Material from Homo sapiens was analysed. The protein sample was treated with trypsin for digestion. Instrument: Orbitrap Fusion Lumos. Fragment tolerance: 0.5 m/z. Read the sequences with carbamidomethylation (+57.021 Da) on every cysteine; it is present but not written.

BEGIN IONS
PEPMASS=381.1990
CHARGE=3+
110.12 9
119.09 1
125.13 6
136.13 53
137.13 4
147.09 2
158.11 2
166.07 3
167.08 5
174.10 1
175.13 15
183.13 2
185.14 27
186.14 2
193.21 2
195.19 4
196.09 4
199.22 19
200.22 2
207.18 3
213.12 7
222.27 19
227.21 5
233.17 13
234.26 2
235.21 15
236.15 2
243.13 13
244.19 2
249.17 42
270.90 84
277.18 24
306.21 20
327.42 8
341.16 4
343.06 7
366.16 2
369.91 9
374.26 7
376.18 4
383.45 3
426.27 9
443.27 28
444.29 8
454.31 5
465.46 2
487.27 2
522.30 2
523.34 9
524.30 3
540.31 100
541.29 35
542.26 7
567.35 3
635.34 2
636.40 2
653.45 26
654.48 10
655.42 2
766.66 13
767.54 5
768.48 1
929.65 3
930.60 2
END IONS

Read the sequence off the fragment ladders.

The 3+ precursor ion, m/z 381.1990, has neutral mass 1140.575 Da.

Start at 19.018 (water plus a proton) and follow the y series from the C-terminus:
y1 175.13: +156.11 = R
y2 306.21: +131.08 = M
y3 443.27: +137.06 = H
y4 540.31: +97.04 = P
y5 653.45: +113.14 = L/I
y7 929.65: +276.20 = a gap, perhaps E + F, or E + M(+15.99), or L/I + Y
Going from the last y ion to the whole peptide (MH+): 211.93 = a gap, perhaps D + P, or L/I + V

b series (read from the N-terminus; start 1.007, a proton):
b2 213.12: +212.11 = a gap, perhaps D + P, or L/I + V
b3 376.18: +163.06 = Y

Joining the ladders at b 376.18 and y 653.45: 112.96 = L/I

These singly charged ions give only part of the sequence: [212.11]YLLPHMR. Each L may be isoleucine.

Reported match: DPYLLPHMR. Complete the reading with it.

DP accounts for the 212.11 gap (calc. 212.080).
Its calculated mass is 1140.575 Da, and the precursor gives 1140.575.

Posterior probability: 99%
Explained peaks: 110.12 [Imm-H]; 136.13 [Imm-Y]; 175.13 [y1]; 185.14 [a2]; 195.19 [b2-H2O]; 213.12 [b2]; 222.27 [y3++]; 270.90 [y4++]; 306.21 [y2]; 327.42 [y5++]; 376.18 [b3]; 426.27 [y3-NH3]; 443.27 [y3]; 444.29 [y3 isotope]; 465.46 [y7++]; 540.31 [y4]; 541.29 [y4 isotope]; 653.45 [y5]; 654.48 [y5 isotope]; 929.65 [y7]; 930.60 [y7 isotope]